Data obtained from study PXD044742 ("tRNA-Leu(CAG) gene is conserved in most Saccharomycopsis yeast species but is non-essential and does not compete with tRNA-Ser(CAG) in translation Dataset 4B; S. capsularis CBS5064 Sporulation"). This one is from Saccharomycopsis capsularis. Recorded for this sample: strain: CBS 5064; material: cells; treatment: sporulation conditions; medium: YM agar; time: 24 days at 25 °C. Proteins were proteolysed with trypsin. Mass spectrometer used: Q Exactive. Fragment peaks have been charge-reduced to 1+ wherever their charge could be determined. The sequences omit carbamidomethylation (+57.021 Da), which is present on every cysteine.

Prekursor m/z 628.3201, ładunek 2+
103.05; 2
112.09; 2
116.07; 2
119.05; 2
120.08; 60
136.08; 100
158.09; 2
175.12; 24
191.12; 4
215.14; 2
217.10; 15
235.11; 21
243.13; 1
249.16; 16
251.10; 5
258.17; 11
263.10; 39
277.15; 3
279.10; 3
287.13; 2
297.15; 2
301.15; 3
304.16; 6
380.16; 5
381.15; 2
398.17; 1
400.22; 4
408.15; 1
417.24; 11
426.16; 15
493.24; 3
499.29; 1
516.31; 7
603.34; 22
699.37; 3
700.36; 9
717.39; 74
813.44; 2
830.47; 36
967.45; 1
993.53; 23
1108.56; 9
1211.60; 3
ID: FDYLNSVLER 99%
Mods: none | Molecular formula: C57H86N14O18 | Calculated mass: 1254.6245 Da | Precursor mass error: +1.0 ppm | Share of listed intensity explained: 91% | Bonds covered: 9 of 9 | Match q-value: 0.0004
Peak identities:
ion	m/z
immonium Y	136.08
y_6	717.39
immonium F	120.08
b_2	263.10
y_7	830.47
y_1	175.12
y_8	993.53
y_5	603.34
a_2	235.11
YL-CO internal	249.16
b_3	426.16
y_3	417.24
y_6-NH3	700.36
y_9	1108.56
y_4	516.31
y_2	304.16
DY-CO internal	251.10
y_3-NH3	400.22
NSV internal	301.15
YL internal	277.15
DY internal	279.10
y_6-H2O	699.37
y_7-NH3	813.44
y_1-NH3	158.09
y_2-NH3	287.13
immonium R-NH3	112.09
LE-CO internal	215.14
LE internal	243.13
b_3-H2O	408.15
y_4-NH3	499.29
a_3	398.17